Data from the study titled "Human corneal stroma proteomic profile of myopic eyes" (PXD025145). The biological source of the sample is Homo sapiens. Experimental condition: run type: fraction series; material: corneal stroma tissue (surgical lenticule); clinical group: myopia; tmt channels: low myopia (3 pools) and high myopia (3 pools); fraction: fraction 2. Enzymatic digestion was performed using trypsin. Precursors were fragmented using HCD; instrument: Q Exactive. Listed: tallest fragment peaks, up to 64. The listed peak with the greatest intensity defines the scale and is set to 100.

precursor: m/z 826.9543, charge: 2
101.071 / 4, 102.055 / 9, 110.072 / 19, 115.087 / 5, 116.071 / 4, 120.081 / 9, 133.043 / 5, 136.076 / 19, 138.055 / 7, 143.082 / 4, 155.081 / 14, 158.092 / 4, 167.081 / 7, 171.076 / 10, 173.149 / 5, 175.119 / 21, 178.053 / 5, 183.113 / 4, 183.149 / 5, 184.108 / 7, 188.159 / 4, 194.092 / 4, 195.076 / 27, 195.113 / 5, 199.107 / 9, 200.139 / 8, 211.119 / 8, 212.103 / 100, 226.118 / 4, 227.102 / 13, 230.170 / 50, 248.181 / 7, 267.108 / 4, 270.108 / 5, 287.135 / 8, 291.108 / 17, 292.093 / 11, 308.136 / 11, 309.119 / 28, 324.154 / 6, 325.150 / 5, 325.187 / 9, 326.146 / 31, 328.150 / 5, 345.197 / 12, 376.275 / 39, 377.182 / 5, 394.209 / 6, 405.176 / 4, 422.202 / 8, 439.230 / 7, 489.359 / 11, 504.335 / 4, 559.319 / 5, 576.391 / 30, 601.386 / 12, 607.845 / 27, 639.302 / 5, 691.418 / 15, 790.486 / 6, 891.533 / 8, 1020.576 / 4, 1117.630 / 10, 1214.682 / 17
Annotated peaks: immonium E 102.055, a2 184.108, b2-H2O 194.092, b2-NH3 195.076, int PP 195.113, int PE-CO 199.107, b2 212.103, int PE 227.102, intact tag 230.170, b3-H2O 308.136, b3-NH3 309.119, int PPE 324.154, int PNL 325.187, b3 326.146, int PET 328.150, y1 376.275, b4-NH3 422.202, b4 439.230, y2 489.359, y8(2+) 559.319, y3 576.391, y9(2+) 607.845, int PPETVD 639.302, y4 691.418, y5 790.486, y6 891.533, y7 1020.576, y8 1117.630, y9 1214.682
Candidate sequences: {"NPNLPPETVDSLK(+229.16)": "99%"}
Monoisotopic mass: 1651.8984 Da
Bond coverage: 11 of 12
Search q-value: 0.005
Protein match: Apolipoprotein D (APOD, P05090)
Location: 152-164
Protein's organism: Homo sapiens
Neutral mass: 1651.894 Da